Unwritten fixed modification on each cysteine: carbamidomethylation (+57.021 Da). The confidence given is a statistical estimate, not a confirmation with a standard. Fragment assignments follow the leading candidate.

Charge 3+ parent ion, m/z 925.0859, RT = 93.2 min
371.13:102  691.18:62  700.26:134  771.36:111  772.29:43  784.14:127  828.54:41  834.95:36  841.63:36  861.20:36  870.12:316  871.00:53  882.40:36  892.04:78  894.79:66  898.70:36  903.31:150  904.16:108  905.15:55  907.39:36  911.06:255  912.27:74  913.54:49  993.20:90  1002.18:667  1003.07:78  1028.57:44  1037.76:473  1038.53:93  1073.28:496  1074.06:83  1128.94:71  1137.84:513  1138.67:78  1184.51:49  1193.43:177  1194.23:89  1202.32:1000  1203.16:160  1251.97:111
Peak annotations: y7 at 828.54; y14++ at 784.14; y15++ +D at 841.63; y16++ +G at 870.12; y18++ +YT at 1002.18; y19++ +A at 1037.76; y20++ +A at 1073.28; y21++ +E at 1137.84; y22++ +E at 1202.32; y23++ +V at 1251.97; y23+++ at 834.95; y25+++ +GN at 892.04; b4 at 371.13; b7 +EEA at 700.26; b8 +A at 771.36; y18-H2O++ at 993.20; y19-H2O++ at 1028.57; y22-H2O++ or y22-NH3++ at 1193.43; b8 isotope at 772.29
Candidates, best first: {"(carb)-GGNVEEAAYTGDGEHVNSDFLNGLHK": "very low, 35%"}
Measured neutral mass: 2772.236 Da

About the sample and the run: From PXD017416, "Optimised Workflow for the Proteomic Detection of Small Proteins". Source species: Bacillus subtilis subsp. subtilis str. 168. Sample details: strain: 168 trp+; material: cells; extract: Lys-C digest; method: LTQ Orbitrap Elite, CID. Fragmentation = CID. MS2 resolution: low (0.5 m/z tolerance).